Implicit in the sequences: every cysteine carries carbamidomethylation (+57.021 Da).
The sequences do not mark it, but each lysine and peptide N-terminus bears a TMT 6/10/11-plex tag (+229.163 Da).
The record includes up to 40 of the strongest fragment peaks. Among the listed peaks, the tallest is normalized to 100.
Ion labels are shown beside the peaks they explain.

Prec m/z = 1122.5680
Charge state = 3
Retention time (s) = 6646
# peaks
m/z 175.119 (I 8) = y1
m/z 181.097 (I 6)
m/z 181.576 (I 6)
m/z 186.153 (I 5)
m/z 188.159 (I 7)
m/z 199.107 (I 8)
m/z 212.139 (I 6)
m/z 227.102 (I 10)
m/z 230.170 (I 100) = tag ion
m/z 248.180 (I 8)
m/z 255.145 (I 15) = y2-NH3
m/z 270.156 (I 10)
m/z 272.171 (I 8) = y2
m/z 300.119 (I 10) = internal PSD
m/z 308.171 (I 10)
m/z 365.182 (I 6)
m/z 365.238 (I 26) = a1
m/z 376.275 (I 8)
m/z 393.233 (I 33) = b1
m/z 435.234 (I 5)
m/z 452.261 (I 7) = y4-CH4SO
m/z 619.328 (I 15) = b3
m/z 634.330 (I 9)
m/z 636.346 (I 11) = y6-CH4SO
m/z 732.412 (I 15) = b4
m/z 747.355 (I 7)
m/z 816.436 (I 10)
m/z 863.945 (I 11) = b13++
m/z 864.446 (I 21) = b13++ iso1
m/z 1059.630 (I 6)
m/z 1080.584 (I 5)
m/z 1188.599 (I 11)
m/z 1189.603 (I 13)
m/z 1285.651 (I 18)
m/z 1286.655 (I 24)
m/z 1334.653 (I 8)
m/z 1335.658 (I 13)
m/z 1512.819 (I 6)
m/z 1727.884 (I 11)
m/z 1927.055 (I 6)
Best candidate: YPELPAREELPSDLLPPTSSPM(ox)PSPM(ox)PR (low, 60%)
Observed mass: 3364.682 Da

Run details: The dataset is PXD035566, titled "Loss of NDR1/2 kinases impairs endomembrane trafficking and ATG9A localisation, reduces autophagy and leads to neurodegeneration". Sampled organism(s): Mus musculus. Experimental condition: strain: C57BL/6J background; material: hippocampus; time: postnatal day 20; extract: total proteome (phospho-enrichment flow-through), high-pH reversed-phase fraction; tmt mix: 5 control and 5 Ndr1/2 double knockout hippocampi; fraction: high-pH fraction 4. Proteins were digested with trypsin. Spectra were acquired by HCD fragmentation; the instrument was Orbitrap Eclipse.